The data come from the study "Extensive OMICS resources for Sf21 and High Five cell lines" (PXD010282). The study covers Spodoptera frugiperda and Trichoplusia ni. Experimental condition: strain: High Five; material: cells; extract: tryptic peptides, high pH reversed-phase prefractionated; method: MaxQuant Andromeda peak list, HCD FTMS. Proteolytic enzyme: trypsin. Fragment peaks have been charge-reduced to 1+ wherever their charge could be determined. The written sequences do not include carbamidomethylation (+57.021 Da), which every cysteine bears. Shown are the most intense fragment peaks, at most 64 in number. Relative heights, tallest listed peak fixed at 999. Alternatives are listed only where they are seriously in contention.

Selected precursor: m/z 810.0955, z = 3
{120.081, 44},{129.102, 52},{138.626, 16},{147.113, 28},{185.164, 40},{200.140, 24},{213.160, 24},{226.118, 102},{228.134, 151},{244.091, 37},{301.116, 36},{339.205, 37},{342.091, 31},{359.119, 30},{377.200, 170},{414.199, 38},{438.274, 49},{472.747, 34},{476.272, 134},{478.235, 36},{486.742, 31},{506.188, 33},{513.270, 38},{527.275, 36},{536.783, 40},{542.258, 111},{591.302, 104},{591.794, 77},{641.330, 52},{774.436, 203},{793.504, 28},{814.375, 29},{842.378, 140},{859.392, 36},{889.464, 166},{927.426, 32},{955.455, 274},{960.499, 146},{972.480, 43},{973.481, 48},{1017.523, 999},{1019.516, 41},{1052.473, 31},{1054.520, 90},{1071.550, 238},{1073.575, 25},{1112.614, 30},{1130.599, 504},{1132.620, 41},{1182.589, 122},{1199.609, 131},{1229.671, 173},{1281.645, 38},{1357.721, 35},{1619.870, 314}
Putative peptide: QDDFKPQIVQVIGADGQIVTEK
Match probability: 0.99
Modified residues: none
Calculated monoisotopic mass: 2427.2646 Da
Error: +0.0 ppm
Explained intensity: 86%
Bond coverage: 15 of 21
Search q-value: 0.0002
Protein's organism: Trichoplusia ni
Neutral mass: 2427.265 Da
Peak assignments:
120.081: immonium F
129.102: y1-H2O
147.113: y1
185.164: int(IV-CO)
200.140: int(VQ-CO)
213.160: int(IV)
226.118: int(PQ)
228.134: int(VQ)
244.091: b2
301.116: int(DGQ)
339.205: int(PQI)
342.091: b3-NH3
359.119: b3
377.200: y3
414.199: int(DGQI)
438.274: int(PQIV)
476.272: y4
478.235: b8-NH3++
486.742: b8++
506.188: b4
527.275: b9-H2O++
591.302: b10-H2O++
591.794: b10-NH3++
641.330: b11-NH3++
774.436: y7
842.378: b7-NH3
859.392: b7
889.464: y8
955.455: b8-NH3
960.499: y9
972.480: b8
973.481: b8 13C
1017.523: y10
1054.520: b9-NH3
1071.550: b9
1130.599: y11
1182.589: b10-NH3
1199.609: b10
1229.671: y12
1281.645: b11-NH3
1357.721: y13